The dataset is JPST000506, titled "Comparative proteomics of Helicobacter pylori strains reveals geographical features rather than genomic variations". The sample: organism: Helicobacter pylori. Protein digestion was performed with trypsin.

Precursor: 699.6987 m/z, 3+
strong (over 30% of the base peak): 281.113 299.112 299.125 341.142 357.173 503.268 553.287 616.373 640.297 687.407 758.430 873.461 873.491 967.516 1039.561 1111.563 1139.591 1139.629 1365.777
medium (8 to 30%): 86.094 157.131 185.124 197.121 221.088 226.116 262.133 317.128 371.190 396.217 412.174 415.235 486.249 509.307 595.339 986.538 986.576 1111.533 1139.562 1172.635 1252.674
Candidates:
* ALGDPVFPQDALDAALQIDK: 0.99
PTMs: none
Calculated mass: 2096.0790 Da
Precursor error: -2.2 ppm
Explained intensity: 51%
Bond coverage: 11 of 19
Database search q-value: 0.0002
Precursor neutral mass: 2096.074 Da
Peak annotations:
873.46: y8
341.14: int. PQD
687.41: y6
758.43: y7
616.37: y5
503.27: y4
553.29: b6
1039.56: y10-H2O
357.17: b4
157.13: a2
412.17: int. PQDA
185.12: b2
1111.53: b11
86.09: imm(L/I)
262.13: y2
986.54: y9
226.12: int. PQ
486.25: y4-NH3
371.19: int. ALDA
1172.64: y11